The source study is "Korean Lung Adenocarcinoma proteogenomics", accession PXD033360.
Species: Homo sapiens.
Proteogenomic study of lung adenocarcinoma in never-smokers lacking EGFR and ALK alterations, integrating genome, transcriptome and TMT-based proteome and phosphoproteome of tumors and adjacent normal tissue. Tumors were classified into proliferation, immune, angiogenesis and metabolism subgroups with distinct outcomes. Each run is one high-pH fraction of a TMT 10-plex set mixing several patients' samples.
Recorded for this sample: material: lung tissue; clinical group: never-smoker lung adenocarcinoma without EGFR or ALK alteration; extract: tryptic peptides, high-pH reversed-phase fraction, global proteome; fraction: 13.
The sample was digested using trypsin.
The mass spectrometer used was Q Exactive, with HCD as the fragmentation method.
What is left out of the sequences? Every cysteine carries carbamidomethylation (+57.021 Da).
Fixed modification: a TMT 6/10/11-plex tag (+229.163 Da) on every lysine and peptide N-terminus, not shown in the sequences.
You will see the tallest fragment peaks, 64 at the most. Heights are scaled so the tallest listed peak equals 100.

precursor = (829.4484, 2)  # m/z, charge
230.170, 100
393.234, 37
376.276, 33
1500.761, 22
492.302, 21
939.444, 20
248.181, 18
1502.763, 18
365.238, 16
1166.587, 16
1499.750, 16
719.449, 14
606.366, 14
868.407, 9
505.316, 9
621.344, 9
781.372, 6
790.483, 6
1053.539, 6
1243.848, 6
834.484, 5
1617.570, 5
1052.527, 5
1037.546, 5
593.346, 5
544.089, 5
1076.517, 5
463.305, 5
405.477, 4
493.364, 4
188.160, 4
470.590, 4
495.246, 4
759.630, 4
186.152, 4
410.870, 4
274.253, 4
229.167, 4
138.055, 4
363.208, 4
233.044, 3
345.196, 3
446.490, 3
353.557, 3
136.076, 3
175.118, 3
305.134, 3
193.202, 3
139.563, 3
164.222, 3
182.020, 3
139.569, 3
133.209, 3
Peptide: YVECSALTQ(deam)K - secure
Molecular formula: C67[13C]8H122N14[15N]2O23S; Theoretical neutral mass: 1656.8799 Da; Error: +1.4 ppm; Bond coverage: 9 of 9; Observed mass: 1656.882 Da
Explained peaks:
imm(Y) 136.076
tag ion 230.170
a(1) 365.238
y(1) 376.276
b(1) 393.234
b(2) 492.302
y(2) 505.316
a(3) 593.346
y(3) 606.366
b(3) 621.344
y(4) 719.449
b(4) 781.372
y(5) 790.483
b(5) 868.407
b(6) 939.444
y(7) 1037.546
b(7) 1052.527
b(7) isotope 1053.539
y(8) 1166.587